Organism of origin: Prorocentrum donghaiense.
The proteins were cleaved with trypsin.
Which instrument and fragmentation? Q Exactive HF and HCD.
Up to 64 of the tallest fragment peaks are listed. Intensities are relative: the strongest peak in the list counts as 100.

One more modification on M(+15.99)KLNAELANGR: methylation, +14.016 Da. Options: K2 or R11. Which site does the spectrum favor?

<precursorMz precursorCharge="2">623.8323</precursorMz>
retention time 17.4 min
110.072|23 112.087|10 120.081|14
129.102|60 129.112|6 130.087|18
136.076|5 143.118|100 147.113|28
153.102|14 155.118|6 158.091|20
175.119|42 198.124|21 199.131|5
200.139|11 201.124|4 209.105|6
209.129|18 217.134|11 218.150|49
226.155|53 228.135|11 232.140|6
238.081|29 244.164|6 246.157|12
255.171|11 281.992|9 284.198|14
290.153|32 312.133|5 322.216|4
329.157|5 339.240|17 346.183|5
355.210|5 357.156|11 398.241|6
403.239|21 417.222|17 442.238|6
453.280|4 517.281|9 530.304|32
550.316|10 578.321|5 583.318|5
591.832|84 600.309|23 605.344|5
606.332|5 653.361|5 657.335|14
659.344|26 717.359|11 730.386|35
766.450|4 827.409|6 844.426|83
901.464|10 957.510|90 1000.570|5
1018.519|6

The signal assigned to y1 at 175.119, y8 at 844.426 and y9 at 957.510 is compatible with K2 and not with R11. The modification sits at K2, so the peptide is M(+15.99)K(+14.02)LNAELANGR.

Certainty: high, 90%
Annotation:
  175.119 y1
  232.140 y2
  346.183 y3
  417.222 y4
  530.304 y5
  659.344 y6
  730.386 y7
  844.426 y8
  957.510 y9
  550.316 y10²⁺
  290.153 b2
  403.239 b3
  517.281 b4
  717.359 b6
  158.091 y1-NH3
  329.157 y3-NH3
  827.409 y8-NH3
  226.155 b2-CH4SO
  339.240 b3-CH4SO
  453.280 b4-CH4SO
  653.361 b6-CH4SO
  766.450 b7-CH4SO
  442.238 b8-H2O²⁺
  591.832 p-CH4SO²⁺
  112.087 Imm-R-NH3
  129.112 Imm-R